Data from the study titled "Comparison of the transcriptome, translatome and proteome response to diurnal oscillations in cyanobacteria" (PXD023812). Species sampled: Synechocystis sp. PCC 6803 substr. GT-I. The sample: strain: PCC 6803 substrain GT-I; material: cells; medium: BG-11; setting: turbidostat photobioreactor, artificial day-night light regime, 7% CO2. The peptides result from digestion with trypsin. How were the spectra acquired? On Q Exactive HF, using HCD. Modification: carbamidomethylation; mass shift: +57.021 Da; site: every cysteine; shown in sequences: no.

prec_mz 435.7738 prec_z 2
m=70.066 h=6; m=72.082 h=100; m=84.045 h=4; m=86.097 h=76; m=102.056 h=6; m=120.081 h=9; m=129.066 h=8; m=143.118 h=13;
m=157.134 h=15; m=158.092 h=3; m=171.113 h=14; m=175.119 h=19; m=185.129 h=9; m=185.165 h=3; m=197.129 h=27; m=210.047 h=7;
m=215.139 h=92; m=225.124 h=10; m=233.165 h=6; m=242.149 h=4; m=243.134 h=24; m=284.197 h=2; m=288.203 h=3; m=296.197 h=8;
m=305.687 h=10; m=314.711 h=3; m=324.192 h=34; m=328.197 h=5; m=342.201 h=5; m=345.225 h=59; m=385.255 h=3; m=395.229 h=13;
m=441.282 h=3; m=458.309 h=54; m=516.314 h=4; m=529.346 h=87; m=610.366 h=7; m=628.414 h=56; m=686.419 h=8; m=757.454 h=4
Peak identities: y1 +R (175.119); y2 +L (288.203); y3 +G (345.225); y4 +L (458.309); y5 +A (529.346); y6 +V (628.414); y6++ (314.711); b2 +EI (243.134); b3 +V (342.201); y1-NH3 (158.092); y3-NH3 (328.197); y4-NH3 (441.282); b2-H2O (225.124); b3-H2O (324.192); b4-H2O (395.229); a1 (102.056); a2 (215.139); int. VA-CO (143.118); int. AL-CO (157.134); int. VA (171.113); int. AL (185.129); int. ALG (242.149); int. IVA (284.197); Imm-V (72.082); Imm-E-H2O (84.045); Imm-L/I (86.097)
Proposed peptide: EIVALGLR
Posterior probability: 0.99
From protein: Slr1220 protein (slr1220, P73463)
Protein positions: 40-47
Protein's organism: Synechocystis sp.
Observed mass: 869.533 Da
Residues the ladder does not order: E1-I2